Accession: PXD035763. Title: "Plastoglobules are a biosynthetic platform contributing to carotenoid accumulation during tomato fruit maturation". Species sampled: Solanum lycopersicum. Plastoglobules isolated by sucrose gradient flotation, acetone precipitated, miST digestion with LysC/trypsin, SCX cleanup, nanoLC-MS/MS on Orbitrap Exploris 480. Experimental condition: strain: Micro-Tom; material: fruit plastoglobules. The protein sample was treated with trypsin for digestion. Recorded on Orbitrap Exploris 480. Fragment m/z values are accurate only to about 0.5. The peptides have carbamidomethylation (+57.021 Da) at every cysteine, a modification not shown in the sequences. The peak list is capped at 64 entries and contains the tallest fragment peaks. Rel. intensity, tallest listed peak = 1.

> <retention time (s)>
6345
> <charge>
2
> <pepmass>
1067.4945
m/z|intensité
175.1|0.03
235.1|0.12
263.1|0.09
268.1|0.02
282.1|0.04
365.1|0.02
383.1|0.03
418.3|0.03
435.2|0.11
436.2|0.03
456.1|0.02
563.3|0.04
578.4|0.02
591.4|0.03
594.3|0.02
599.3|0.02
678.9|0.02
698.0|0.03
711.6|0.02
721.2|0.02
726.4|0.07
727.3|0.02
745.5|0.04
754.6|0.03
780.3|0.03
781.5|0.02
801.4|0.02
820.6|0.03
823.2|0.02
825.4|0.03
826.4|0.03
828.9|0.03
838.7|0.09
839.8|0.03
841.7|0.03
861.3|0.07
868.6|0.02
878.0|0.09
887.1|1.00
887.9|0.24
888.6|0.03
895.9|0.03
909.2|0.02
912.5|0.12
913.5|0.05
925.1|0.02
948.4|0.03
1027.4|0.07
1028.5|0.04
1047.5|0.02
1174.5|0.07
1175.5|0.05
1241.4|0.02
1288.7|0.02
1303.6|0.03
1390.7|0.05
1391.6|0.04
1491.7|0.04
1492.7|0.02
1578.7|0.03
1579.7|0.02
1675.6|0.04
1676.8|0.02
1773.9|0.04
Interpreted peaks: 175.1 [y1 +R] | 435.2 [y3 +PY] | 563.3 [y4 +Q] | 825.4 [y6 +VY] | 912.5 [y7 +S] | 1027.4 [y8 +D] | 1174.5 [y9 +F] | 1303.6 [y10 +E] | 1491.7 [y12 +TS] | 1578.7 [y13 +S] | 838.7 [y14^2+ +P] | 887.1 [y15^2+ +P] | 263.1 [b2 +DF] | 878.0 [y15-H2O^2+] | 235.1 [a2] | 436.2 [y3 isotope] | 913.5 [y7 isotope] | 1028.5 [y8 isotope] | 1175.5 [y9 isotope] | 1492.7 [y12 isotope] | 1579.7 [y13 isotope]
Interpretation: DFVPPSTSEFDSVYQPYR (secure, 99%)
Molecular formula: C98H136N22O32 | Share of listed intensity explained: 59% | Bonds covered: 13 of 17 | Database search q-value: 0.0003 | Source protein: Acyltransferase (A0A3Q7FEH1) | Residues: 17-34 | Taxon: Solanum lycopersicum | Residues whose order the peaks leave open: D1-F2, T7-S8, V13-Y14, P16-Y17